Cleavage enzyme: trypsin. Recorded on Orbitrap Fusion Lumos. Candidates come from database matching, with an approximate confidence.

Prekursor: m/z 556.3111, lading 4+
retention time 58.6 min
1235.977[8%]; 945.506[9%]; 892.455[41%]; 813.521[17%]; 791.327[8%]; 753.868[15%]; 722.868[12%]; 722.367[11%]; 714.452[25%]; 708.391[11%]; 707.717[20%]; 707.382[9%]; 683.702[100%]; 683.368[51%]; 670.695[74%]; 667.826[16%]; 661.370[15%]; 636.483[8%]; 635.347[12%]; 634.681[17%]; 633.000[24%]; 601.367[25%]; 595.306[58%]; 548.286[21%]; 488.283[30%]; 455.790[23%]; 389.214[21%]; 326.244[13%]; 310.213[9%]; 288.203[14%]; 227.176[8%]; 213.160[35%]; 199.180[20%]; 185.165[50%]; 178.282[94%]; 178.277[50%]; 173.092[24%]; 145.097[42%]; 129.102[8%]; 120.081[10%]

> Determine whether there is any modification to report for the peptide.
No, nothing to report.

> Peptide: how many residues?
19 amino acid residues.

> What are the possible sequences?
VLLIPKDPNDDKNVIMEIR (prob. 99%)

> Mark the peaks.
y2	288.20
y4	548.29
y5	661.37
y12^2+	722.37
y15^2+	892.46
y15^3+	595.31
y16^3+	633.00
y17^3+	670.70
y18^3+	708.39
b2	213.16
b3	326.24
b18^3+	683.37
a2	185.17
b18^3+ M+1	683.70
y12^2+ M+1	722.87

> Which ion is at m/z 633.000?
For m/z 633.000, the assignment is y16^3+: the last 16 residues (IPKDPNDDKNVIMEIR), charge 3+.

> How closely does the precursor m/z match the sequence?
Since the calculated m/z is 556.3108, the error works out to +0.6 ppm.

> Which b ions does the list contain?
b2, b3 and b18.

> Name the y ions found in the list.
y2, y4, y5, y12, y15, y16, y17 and y18.